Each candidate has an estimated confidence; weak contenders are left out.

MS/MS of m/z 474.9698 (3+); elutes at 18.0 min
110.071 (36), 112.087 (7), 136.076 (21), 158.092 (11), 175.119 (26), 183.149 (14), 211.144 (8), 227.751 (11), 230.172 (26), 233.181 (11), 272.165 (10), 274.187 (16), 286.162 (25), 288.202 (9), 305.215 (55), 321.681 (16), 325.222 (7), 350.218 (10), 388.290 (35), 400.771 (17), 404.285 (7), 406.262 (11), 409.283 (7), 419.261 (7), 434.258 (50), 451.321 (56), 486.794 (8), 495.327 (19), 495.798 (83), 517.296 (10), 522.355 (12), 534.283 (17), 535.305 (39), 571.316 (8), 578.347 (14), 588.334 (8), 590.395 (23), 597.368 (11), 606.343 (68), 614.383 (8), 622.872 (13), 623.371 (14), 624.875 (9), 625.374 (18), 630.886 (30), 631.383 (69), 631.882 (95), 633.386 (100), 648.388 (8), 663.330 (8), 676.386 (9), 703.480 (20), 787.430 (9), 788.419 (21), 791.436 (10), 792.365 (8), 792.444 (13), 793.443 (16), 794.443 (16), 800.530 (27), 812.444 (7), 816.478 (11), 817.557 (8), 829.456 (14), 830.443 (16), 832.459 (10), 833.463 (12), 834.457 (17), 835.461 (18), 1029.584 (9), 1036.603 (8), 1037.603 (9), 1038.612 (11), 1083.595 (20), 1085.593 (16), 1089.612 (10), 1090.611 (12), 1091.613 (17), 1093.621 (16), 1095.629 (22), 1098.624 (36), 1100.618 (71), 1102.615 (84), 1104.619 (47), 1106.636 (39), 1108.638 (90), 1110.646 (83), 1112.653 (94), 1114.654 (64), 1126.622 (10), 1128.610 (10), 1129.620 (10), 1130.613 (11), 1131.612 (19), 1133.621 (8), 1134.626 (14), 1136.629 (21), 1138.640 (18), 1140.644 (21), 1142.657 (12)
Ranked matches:
1. [+304.2071]-ETAPLRK[+304.2071] 0.95
PTMs: a TMTpro tag on the N-terminus and a TMTpro tag on K7
Mass error: +1.7 ppm
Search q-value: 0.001
Protein: Remodeling and spacing factor 1 (RSF1, Q96T23)
Organism: Homo sapiens
Precursor neutral mass: 1421.888 Da
Order taken from the database: P4-L5
What each peak is: [(451.321, "y(1)"), (817.557, "y(4)"), (409.283, "y(4)^2"), (495.327, "y(6)^2"), (434.258, "b(1)"), (535.305, "b(2)"), (606.343, "b(3)"), (816.478, "b(5)"), (486.794, "b(6)^2"), (590.395, "y(2)-NH3"), (703.480, "y(3)-NH3"), (800.530, "y(4)-NH3"), (400.771, "y(4)-NH3^2"), (517.296, "b(2)-H2O"), (588.334, "b(3)-H2O"), (406.262, "a(1)"), (578.347, "a(3)"), (112.087, "R-NH3 immonium"), (305.215, "tag ion")]

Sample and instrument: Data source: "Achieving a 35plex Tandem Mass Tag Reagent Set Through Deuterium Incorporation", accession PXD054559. Sampled organism(s): Homo sapiens. Recorded for this sample: material: cells. Digestion was done with trypsin. The peptide ions were fragmented by HCD.